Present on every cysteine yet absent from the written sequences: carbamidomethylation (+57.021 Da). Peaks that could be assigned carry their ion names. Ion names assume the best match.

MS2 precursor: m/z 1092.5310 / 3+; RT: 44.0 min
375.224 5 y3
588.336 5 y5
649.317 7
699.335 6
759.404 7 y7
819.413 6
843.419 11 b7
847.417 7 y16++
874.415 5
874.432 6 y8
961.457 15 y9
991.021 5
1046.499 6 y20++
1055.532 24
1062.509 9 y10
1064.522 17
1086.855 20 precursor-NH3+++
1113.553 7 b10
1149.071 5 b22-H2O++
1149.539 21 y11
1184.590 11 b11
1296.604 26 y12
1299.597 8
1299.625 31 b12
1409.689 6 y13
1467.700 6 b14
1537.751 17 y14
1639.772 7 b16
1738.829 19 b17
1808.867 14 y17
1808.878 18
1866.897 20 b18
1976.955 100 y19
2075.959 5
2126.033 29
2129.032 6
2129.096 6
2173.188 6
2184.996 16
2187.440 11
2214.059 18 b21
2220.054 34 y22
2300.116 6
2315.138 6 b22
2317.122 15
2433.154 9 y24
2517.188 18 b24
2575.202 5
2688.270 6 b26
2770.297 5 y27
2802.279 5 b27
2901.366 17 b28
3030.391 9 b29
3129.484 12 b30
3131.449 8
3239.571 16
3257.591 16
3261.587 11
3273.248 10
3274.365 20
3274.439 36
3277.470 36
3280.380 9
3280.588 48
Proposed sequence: KYTISSYNVGADPAN[Deamidated]GVQIFSTSDGNNVEVK
Reliability: strong
Modified residues: deamidation on N15; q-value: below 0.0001; Species: Chryseobacterium nematophagum; Order not fixed by the main ion series: K1-I4, S5-Y7, N8-V9, P13-A14, G25-N26

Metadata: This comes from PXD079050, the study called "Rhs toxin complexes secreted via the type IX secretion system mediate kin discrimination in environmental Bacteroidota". The biological material was derived from Chryseobacterium nematophagum. The sample: material: culture supernatant (secreted proteins); genotype: wild type; time: overnight culture; extract: TCA precipitation. The protease used was trypsin. The experiment used timsTOF HT as its mass spectrometer.